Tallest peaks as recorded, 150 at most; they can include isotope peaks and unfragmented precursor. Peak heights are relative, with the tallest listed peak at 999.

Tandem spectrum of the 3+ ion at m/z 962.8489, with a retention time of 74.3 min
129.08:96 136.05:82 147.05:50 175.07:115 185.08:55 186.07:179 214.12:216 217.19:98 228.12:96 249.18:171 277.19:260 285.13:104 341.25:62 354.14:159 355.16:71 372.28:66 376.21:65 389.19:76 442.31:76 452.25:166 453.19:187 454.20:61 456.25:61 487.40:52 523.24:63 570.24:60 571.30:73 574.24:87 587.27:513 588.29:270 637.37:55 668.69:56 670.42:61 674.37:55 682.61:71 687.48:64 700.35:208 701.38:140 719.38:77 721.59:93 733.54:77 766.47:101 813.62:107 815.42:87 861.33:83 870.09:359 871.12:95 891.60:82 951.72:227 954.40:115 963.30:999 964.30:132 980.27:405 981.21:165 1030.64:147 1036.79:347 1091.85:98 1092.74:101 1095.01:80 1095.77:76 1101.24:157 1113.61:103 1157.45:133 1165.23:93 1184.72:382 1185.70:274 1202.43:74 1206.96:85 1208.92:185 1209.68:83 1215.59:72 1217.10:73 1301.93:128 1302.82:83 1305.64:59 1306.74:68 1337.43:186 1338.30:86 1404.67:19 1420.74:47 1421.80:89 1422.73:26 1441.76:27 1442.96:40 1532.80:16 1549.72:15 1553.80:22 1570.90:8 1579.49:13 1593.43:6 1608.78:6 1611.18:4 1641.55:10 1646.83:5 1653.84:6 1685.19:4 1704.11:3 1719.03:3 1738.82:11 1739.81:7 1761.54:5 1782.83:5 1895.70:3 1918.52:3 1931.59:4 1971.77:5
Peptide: NVASVCLQIGYPTVASVPHSIINGYKR, probability 0.99
PTMs: none
Calculated mass: 2885.5222 Da
Mass error: +0.9 ppm
Matched intensity: 39%
Backbone bonds with an ion: 15 of 26
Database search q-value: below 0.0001
Source protein: Large ribosomal subunit protein uL10 (Rplp0, P14869)
Taxon: Mus musculus
Order not fixed by the main ion series: N1-V2, P12-V14, A15-V17, P18-I22, G24-K26
Interpreted peaks: Y immonium (136.05); y1 (175.07); a2 (186.07); b2 (214.12); b3 (285.13); b4-18 (354.14); b4 (372.28); b5-18 (453.19); y4 (523.24); b6 (574.24); y5 (637.37); b7-17 (670.42); b7 (687.48); y13^2 (721.59); b8 (815.42); y16^2 (870.09); b18-18^2 (891.60); y17^2 (951.72); y18^2 (980.27); y19^2 (1036.79); y21^2 (1157.45); y10 (1184.72); y10 13C (1185.70); y22^2 (1208.92); y24^2 (1301.93); y25^2 (1337.43); y13 (1441.76); y16 (1738.82); y16 13C (1739.81)

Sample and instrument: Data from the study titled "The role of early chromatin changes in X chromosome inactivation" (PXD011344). Sample: Mus musculus. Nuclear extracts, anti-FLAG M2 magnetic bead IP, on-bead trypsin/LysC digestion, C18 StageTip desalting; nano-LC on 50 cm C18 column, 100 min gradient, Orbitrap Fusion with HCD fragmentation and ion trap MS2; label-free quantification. Sample details: strain: TX1072 female embryonic stem cell line or derived clone; material: embryonic stem cell nuclear extract; extract: anti-FLAG immunoprecipitation, on-bead digest. Enzyme used for proteolysis: trypsin. The mass spectrometer used was Orbitrap Fusion, with HCD as the fragmentation method. Fragment m/z values are accurate only to about 0.5.